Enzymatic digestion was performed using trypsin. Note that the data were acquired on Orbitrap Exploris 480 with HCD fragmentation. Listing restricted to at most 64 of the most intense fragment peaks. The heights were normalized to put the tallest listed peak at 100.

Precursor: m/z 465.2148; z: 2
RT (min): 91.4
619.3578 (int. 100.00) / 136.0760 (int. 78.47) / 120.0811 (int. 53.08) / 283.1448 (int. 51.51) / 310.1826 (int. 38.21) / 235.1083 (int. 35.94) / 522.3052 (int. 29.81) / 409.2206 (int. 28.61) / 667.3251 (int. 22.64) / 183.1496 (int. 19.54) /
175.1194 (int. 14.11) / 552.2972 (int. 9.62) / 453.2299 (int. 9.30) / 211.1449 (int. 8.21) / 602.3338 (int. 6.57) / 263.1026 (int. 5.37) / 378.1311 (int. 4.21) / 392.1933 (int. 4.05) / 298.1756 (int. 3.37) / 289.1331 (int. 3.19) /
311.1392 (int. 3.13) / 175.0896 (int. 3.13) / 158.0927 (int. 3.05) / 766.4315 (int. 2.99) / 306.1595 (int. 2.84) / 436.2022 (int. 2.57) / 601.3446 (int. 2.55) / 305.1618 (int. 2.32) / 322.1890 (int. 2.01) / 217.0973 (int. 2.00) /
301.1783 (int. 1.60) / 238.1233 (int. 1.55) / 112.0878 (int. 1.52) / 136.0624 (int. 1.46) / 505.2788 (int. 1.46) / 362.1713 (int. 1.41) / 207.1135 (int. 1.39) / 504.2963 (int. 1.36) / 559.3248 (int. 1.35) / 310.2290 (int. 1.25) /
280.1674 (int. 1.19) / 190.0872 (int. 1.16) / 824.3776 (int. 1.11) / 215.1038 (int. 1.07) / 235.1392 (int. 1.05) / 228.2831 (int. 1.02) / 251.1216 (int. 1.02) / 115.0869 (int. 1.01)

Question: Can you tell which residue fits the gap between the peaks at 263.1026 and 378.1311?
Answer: Between the peaks lies a gap of 115.0285, matching aspartate (D), for which the residue mass is 115.0269.

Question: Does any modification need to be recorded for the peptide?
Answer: The answer is no.

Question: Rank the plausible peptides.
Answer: DFDVFMR [0.99]

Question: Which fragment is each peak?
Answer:
120.08: immonium F
235.11: a2
667.33: y5
175.12: y1
552.30: y4
453.23: y3
263.10: b2
378.13: b3
289.13: y2-NH3
158.09: y1-NH3
306.16: y2
436.20: y3-NH3
112.09: immonium R-NH3
362.17: internal FDV
Likely co-fragmented peptide: YFPLSFR [z=2] - b2 311.14, y2 322.19, y3 409.22, y4 522.31, y5 619.36, y6 766.43